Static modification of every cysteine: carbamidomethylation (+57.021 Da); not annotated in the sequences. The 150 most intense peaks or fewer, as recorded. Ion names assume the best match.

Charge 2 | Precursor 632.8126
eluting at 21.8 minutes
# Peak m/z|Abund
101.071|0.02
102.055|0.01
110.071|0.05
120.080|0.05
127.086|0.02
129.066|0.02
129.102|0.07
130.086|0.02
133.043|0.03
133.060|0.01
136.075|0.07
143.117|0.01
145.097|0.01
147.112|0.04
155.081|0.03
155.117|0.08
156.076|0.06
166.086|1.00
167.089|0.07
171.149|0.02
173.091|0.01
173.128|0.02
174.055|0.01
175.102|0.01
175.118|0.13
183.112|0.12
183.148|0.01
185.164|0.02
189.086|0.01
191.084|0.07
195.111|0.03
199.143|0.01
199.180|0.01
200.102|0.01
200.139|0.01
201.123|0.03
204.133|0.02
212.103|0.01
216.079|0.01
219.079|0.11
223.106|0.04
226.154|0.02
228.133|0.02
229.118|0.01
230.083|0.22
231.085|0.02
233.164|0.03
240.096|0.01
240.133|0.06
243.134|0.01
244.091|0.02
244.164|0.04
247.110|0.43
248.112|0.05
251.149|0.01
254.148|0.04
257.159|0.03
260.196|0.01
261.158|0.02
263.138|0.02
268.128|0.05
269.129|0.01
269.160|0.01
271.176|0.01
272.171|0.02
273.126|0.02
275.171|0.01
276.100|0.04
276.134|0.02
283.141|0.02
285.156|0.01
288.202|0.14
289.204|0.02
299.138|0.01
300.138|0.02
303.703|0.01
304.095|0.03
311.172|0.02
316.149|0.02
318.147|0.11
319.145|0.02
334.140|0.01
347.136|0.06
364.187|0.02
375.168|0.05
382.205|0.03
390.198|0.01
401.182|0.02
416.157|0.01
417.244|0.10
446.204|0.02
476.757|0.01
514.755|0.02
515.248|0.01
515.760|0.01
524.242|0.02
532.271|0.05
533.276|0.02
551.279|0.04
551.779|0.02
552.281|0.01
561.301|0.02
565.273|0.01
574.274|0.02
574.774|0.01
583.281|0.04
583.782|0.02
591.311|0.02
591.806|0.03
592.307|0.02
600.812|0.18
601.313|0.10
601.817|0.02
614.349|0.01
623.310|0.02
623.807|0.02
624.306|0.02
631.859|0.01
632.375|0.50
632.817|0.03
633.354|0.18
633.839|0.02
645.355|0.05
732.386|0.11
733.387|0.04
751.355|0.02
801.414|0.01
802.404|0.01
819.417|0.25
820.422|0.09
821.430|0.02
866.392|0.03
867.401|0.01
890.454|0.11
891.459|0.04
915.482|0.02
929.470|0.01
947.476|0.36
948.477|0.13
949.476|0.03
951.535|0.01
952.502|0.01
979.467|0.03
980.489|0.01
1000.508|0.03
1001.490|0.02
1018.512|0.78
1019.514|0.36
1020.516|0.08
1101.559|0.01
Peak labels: 175.118 y1; 288.202 y2; 417.244 y3; 532.271 y4; 645.355 y5; 732.386 y6; 819.417 y7; 890.454 y8; 947.476 y9; 1018.512 y10; 583.281 y11²⁺; 247.110 b2; 318.147 b3; 375.168 b4; 446.204 b5; 271.176 y2-NH3; 515.248 y4-NH3; 801.414 y7-H2O; 929.470 y9-H2O; 1000.508 y10-H2O; 1001.490 y10-NH3; 551.279 y11-CH4SO²⁺; 574.274 y11-H2O²⁺; 183.112 b2-CH4SO; 254.148 b3-CH4SO; 300.138 b3-H2O; 311.172 b4-CH4SO; 382.205 b5-CH4SO; 600.812 precursor-CH4SO²⁺; 101.071 internal AG-CO; 129.066 internal AG; 173.128 internal SL-CO; 191.084 internal M(+15.99)A-CO; 200.102 internal AGA; 201.123 internal SL; 219.079 internal M(+15.99)A; 229.118 internal LD; 243.134 internal EI; 276.100 internal M(+15.99)AG; 316.149 internal SLD; 347.136 internal M(+15.99)AGA; 102.055 immonium E; 248.112 b2 M+1; 289.204 y2 M+1; 533.276 y4 M+1; 551.779 y11-CH4SO²⁺ M+1; 552.281 y11-CH4SO²⁺ M+2; 574.774 y11-H2O²⁺ M+1; 583.782 y11²⁺ M+1; 601.313 precursor-CH4SO²⁺ M+1; 601.817 precursor-CH4SO²⁺ M+2; 733.387 y6 M+1; 820.422 y7 M+1; 821.430 y7 M+2; 891.459 y8 M+1; 948.477 y9 M+1; 949.476 y9 M+2; 1019.514 y10 M+1; 1020.516 y10 M+2
What it could be:
1) VM(+15.99)AGASSLDEIR	high, 99%
Chemical formula: C51H89N15O20S; Monoisotopic mass: 1263.6129 Da; Precursor mass error: -1.8 ppm; Share of listed intensity explained: 55%; Observed mass: 1263.611 Da; Order taken from the database: none

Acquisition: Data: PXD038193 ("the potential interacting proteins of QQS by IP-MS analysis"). The sample was taken from Arabidopsis thaliana. Anthers at flower stages 12-15 were collected; proteins were immunoprecipitated via the FLAG or GFP tag and analysed by LC-MS/MS on an LTQ instrument. Experimental condition: material: anthers; time: flower stage 12-15; genotype: wild type; extract: anti-FLAG immunoprecipitation. The digest was prepared with trypsin. Instrument used: LTQ. Fragmentation used: HCD.